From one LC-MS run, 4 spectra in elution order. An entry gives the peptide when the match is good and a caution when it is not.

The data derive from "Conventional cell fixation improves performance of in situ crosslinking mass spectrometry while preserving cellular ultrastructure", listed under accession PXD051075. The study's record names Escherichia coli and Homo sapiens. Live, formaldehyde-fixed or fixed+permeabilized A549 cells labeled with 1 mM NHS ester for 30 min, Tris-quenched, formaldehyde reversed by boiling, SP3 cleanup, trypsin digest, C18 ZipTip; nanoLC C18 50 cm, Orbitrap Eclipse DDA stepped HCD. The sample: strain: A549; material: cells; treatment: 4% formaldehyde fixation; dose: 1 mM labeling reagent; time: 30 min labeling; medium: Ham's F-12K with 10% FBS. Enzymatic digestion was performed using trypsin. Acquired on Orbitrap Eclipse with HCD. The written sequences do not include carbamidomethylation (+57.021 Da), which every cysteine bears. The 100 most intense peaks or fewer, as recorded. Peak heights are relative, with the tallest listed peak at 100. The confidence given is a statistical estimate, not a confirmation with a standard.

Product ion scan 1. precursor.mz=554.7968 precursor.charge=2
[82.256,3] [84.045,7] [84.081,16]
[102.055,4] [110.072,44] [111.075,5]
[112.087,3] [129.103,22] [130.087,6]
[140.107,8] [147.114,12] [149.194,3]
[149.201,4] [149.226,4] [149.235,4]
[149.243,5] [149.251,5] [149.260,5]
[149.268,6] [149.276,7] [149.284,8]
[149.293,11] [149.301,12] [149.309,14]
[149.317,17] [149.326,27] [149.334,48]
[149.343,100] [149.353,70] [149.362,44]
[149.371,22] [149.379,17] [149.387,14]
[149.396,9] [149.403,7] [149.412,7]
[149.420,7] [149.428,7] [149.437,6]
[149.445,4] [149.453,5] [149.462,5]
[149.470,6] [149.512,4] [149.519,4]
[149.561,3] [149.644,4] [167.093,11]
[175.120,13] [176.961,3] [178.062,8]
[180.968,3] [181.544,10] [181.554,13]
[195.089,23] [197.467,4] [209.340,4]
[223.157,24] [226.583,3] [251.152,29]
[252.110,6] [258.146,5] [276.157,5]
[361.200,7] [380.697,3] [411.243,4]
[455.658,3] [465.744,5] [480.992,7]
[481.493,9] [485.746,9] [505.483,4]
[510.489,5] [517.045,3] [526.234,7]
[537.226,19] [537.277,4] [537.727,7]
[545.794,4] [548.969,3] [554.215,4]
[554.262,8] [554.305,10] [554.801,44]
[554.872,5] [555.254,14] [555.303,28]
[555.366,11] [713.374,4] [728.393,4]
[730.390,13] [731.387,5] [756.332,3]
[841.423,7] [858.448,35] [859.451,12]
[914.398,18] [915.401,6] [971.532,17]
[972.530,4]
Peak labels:
175.120,y1+
730.390,y6+
858.448,y7+
971.532,y8+
251.152,b2+
841.423,y7-NH3+
361.200,b3-H2O+
223.157,a2+
545.794,prec-H2O++
554.801,prec++
84.045,imm. E-H2O
102.055,imm. E
110.072,imm. H
112.087,imm. R-NH3
111.075,imm. H isotope
555.303,prec++ isotope
731.387,y6+ isotope
859.451,y7+ isotope
972.530,y8+ isotope
What it could be:
#1 HLQGGEK(+56.03)QR [60%]

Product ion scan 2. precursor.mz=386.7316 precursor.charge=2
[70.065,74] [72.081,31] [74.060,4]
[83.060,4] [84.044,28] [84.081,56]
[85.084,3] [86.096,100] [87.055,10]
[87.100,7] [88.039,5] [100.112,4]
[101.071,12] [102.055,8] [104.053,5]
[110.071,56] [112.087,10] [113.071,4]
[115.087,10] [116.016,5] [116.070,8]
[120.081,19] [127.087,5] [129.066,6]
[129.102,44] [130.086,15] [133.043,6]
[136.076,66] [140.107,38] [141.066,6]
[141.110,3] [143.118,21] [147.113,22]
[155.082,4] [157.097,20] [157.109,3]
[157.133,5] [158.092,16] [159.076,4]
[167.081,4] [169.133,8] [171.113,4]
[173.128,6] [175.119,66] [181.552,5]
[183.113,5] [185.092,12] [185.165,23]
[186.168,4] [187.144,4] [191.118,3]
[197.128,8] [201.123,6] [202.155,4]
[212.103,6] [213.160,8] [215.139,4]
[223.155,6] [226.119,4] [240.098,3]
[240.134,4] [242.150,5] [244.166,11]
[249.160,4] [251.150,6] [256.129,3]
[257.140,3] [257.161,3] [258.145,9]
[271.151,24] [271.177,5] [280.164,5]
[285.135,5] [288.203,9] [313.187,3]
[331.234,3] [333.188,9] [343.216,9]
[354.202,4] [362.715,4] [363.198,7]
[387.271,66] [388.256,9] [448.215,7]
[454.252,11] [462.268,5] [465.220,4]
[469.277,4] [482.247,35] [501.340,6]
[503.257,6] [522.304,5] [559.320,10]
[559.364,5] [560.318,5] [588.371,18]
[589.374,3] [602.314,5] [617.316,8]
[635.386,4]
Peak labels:
147.113,y1+
331.234,y2+
501.340,y4+
588.371,y5+
343.216,y6++
185.092,b2+
129.102,y1-H2O+
130.086,y1-NH3+
167.081,b2-H2O+
157.097,a2+
240.134,internal-SLG-H2O
258.145,internal-SLG
70.065,imm. P
84.081,imm. K-NH3
86.096,imm. L/I
85.084,imm. K-NH3 isotope
87.100,imm. L/I isotope
589.374,y5+ isotope
What it could be:
#1 SPSLGK(+56.03)K [75%]

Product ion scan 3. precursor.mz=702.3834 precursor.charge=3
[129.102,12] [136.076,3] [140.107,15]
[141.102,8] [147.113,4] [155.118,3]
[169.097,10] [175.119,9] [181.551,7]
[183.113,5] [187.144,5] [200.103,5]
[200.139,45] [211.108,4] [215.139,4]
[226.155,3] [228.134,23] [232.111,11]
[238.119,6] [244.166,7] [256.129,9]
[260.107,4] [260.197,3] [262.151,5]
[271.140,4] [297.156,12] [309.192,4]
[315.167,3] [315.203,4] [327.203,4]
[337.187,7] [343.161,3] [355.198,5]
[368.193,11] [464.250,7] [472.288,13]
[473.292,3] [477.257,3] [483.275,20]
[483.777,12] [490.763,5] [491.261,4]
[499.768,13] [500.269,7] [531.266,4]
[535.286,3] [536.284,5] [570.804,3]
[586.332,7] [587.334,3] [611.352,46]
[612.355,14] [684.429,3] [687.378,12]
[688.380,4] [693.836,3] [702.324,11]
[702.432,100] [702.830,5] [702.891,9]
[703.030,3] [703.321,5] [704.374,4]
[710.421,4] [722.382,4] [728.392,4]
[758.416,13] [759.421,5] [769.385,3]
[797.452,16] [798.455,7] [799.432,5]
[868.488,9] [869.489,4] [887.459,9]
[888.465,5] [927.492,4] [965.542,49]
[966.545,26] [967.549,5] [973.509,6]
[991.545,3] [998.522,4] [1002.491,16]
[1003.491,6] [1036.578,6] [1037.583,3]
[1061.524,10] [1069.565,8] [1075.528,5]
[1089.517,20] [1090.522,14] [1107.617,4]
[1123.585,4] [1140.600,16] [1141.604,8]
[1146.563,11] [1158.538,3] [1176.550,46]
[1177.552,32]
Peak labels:
147.113,y1+
244.166,y2+
315.203,y3+
611.352,y6+
710.421,y7+
797.452,y8+
868.488,y9+
965.542,y10+
483.275,y10++
1036.578,y11+
1107.617,y12+
200.139,b2+
315.167,b3+
728.392,b6+
799.432,b7+
927.492,b8+
464.250,b8++
998.522,b9+
499.768,b9++
1069.565,b10+
535.286,b10++
1140.600,b11+
570.804,b11++
129.102,y1-H2O+
226.155,y2-H2O+
183.113,b2-NH3+
297.156,b3-H2O+
490.763,b9-H2O++
1123.585,b11-NH3+
887.459,b18-NH3++
141.102,internal-AP-CO
169.097,internal-AP
200.103,internal-AQ
238.119,internal-PAS-H2O
256.129,internal-PAS
271.140,internal-AQA
355.198,internal-PASV
368.193,internal-PAQA
483.777,y10++ isotope
491.261,b9-H2O++ isotope
500.269,b9++ isotope
612.355,y6+ isotope
798.455,y8+ isotope
869.489,y9+ isotope
966.545,y10+ isotope
967.549,y10+ 2nd isotope
1037.583,y11+ isotope
1141.604,b11+ isotope
What it could be:
#1 AKDQTK(+56.03)AQAAAPASVPAQAPK [85%]
From protein: Large ribosomal subunit protein eL29 (RPL29, P47914)

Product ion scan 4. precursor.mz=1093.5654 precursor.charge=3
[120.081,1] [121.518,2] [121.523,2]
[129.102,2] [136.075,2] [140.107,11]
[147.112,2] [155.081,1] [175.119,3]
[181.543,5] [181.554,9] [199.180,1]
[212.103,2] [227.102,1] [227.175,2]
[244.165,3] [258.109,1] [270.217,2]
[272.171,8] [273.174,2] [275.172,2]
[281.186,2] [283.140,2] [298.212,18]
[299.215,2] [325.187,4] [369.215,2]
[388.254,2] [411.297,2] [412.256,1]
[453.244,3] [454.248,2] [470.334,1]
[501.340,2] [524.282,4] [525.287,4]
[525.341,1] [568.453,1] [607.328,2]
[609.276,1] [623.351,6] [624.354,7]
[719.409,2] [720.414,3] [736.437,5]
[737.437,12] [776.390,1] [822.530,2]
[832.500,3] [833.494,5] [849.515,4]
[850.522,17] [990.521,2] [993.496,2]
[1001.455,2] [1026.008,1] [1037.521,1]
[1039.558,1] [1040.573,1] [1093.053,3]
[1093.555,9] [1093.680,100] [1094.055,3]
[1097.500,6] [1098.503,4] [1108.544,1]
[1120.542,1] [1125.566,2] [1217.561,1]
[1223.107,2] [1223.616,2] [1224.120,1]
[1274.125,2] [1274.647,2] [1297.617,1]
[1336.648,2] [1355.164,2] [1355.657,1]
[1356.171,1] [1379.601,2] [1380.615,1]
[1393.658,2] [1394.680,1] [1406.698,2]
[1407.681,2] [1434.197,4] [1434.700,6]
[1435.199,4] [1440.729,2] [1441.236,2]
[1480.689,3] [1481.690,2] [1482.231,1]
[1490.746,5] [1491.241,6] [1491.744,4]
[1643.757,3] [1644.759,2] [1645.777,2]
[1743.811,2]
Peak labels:
147.112,y1+
275.172,y3+
388.254,y4+
501.340,y5+
776.390,y7+
990.521,y9+
1336.648,y13+
1393.658,y14+
1480.689,y15+
1643.757,y16+
1223.107,y24++
1355.164,y26++
1434.197,y28++
1490.746,y29++
298.212,b2+
411.297,b3+
129.102,y1-H2O+
1482.231,y29-NH3++
281.186,b2-NH3+
270.217,a2+
369.215,internal-TGPL
136.075,imm. Y
299.215,b2+ isotope
1223.616,y24++ isotope
1224.120,y24++ 2nd isotope
1355.657,y26++ isotope
1434.700,y28++ isotope
1435.199,y28++ 2nd isotope
1481.690,y15+ isotope
1491.241,y29++ isotope
1491.744,y29++ 2nd isotope
1644.759,y16+ isotope
What it could be:
#1 LK(+56.03)IGTYTGPLQHGIVYSGGSSDTICDLLGAK selected as M+1 [90%]
From protein: Cytosolic purine 5'-nucleotidase (NT5C2, P49902)